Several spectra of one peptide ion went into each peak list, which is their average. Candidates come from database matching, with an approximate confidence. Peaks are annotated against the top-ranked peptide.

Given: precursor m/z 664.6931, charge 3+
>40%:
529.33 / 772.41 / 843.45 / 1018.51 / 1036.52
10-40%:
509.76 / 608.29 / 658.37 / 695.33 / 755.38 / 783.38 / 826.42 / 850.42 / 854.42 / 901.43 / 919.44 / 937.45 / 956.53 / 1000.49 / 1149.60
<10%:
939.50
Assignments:
b9-H2O++: 509.76
y5: 529.33
b5: 608.29
y6: 658.37
y7-NH3: 755.38
y7: 772.41
y8-NH3: 826.42
y8: 843.45
b7: 850.42
b8-H2O: 919.44
b8: 937.45
y9-NH3: 939.50
y9: 956.53
b9-H2O: 1018.51
b9: 1036.52
b10: 1149.60
Best match: ELLDHLESVLANEPVSVK [probable, 90%]
Monoisotopic mass: 1991.0575 Da; Bonds covered: 8 of 17; Order taken from the database: E1-H5, L6-E7, P14-K18

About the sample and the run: Derived from Zea mays. Fragmentation used: CID.